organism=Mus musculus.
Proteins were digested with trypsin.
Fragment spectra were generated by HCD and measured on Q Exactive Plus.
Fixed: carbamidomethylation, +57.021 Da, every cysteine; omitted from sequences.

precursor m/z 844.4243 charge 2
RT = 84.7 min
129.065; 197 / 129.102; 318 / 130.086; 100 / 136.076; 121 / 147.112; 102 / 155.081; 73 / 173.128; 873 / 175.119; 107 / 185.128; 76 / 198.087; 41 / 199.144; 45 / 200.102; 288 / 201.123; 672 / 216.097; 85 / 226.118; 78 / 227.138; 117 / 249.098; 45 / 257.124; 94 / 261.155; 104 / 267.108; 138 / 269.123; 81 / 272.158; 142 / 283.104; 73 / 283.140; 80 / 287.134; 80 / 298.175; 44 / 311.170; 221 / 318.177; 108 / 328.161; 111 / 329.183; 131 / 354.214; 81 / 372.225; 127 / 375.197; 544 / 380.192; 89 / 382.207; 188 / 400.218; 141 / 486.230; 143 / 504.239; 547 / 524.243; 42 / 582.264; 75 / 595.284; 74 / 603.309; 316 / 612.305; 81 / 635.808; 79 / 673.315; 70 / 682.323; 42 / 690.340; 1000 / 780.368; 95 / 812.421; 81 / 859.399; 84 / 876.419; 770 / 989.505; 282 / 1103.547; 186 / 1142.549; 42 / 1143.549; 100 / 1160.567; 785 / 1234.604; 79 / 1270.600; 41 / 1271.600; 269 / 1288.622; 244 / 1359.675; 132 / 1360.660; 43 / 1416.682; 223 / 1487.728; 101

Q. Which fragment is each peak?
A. 147.11: y1, 261.16: y2, 318.18: y3, 375.20: y4, 504.24: y5, 603.31: y6, 690.34: y7, 876.42: y8, 989.51: y9, 1103.55: y10, 1160.57: y11, 1288.62: y12, 1359.68: y13, 1416.68: y14, 1487.73: y15, 201.12: b2, 272.16: b3, 329.18: b4, 400.22: b5, 812.42: b9, 129.10: y1-H2O, 130.09: y1-NH3, 486.23: y5-H2O, 673.32: y7-NH3, 859.40: y8-NH3, 1142.55: y11-H2O, 1143.55: y11-NH3, 1270.60: y12-H2O, 1271.60: y12-NH3, 635.81: y12-H2O^2+, 311.17: b4-H2O, 382.21: b5-H2O, 173.13: a2, 372.23: a5, 129.07: int AG, 185.13: int LA, 200.10: int AQ, 257.12: int GAQ, 328.16: int AGAQ

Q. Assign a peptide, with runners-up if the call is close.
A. SLAGAQGNLWSVEGGNK
Match probability: 0.99

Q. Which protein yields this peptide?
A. Prenylcysteine oxidase 1-like (Pcyox1l, Q8C7K6), residues 231 to 247.

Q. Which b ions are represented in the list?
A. b2, b3, b4, b5 and b9.

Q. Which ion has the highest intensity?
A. What appears at m/z 690.340 is y7, namely the last 7 residues (SVEGGNK), charge 1+.

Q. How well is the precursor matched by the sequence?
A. Since the calculated m/z is 844.4236, the error works out to +0.9 ppm.